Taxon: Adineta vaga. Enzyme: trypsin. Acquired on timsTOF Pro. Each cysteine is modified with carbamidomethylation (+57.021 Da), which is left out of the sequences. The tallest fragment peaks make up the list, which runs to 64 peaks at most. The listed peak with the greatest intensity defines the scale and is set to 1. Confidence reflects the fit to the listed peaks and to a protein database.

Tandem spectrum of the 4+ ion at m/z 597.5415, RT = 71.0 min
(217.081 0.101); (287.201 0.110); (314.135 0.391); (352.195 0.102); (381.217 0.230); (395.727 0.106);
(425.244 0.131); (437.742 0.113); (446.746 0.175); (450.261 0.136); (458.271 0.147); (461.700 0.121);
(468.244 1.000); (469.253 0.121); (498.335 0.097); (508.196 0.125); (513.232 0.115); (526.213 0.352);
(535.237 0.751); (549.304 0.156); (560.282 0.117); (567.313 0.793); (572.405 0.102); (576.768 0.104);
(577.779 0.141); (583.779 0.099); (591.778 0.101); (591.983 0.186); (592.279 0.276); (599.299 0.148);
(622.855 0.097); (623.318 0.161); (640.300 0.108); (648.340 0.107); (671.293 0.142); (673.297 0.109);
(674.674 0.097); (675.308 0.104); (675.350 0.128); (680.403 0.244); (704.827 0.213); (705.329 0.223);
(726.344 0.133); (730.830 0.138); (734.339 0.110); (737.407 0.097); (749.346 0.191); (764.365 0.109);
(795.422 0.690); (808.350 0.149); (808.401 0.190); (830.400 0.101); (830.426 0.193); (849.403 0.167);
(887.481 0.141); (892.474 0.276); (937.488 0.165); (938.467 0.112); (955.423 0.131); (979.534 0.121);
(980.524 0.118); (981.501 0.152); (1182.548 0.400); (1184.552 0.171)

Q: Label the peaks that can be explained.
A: 381.217: y3, 468.244: y4, 567.313: y5, 680.403: y6, 795.422: y7, 892.474: y8, 446.746: y8^2+, 671.293: b5, 808.350: b6, 955.423: b7, 535.237: b8^2+, 1182.548: b9, 591.778: b9^2+, 640.300: b10^2+, 704.827: b11^2+, 549.304: y5-H2O, 437.742: y8-H2O^2+, 217.081: int ES, 314.135: int PES, 526.213: int PESPD, 705.329: b11^2+ isotope

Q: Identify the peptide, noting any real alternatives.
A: FWAHEHFNLPESPDLVSFSK
Confidence: very high

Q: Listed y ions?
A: y3, y4, y5, y6, y7 and y8.